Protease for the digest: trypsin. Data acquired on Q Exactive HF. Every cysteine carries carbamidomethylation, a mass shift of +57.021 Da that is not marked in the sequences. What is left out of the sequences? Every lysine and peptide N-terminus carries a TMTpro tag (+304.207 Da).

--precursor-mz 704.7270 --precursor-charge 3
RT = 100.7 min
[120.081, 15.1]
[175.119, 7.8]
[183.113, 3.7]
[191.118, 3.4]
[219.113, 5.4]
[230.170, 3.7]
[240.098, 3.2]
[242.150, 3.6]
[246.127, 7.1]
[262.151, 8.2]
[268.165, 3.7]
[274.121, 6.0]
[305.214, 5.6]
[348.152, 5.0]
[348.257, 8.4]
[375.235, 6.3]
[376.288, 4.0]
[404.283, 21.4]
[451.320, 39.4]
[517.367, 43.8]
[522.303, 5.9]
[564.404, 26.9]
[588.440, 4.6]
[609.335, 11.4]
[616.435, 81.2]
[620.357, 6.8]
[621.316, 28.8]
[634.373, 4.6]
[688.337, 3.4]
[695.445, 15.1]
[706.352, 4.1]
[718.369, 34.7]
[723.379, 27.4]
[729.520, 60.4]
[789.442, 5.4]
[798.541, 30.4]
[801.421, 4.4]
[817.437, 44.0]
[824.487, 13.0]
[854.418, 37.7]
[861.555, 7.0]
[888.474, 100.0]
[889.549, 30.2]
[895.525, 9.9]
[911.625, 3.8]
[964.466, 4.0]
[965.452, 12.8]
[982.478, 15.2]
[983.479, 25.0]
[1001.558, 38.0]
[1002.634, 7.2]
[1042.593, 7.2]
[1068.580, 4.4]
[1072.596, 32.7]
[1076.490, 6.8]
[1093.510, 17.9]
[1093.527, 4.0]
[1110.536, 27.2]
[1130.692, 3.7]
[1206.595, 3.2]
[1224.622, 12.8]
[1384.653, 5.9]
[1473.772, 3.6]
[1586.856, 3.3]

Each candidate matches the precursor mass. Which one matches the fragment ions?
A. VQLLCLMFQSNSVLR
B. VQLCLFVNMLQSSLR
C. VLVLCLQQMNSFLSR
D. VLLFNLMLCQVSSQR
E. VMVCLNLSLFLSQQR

C, peptide VLVLCLQQMNSFLSR. The number of matched b and y ions is 2 for A, 3 for B, 16 for C, 3 for D and 3 for E.

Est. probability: 0.99
What each peak is:
  120.081 imm. F
  175.119 y1
  242.150 int LQ
  246.127 int LC-CO
  262.151 y2
  274.121 int LC
  305.214 intact tag
  375.235 y3
  376.288 a1
  404.283 b1
  517.367 b2
  522.303 y4
  588.440 a3
  609.335 y5
  616.435 b3
  706.352 y6-NH3
  723.379 y6
  729.520 b4
  854.418 y7
  861.555 a5
  889.549 b5
  964.466 y8-H2O
  965.452 y8-NH3
  982.478 y8
  1002.634 b6
  1093.510 y9-NH3
  1110.536 y9
  1130.692 b7
  1206.595 y10-NH3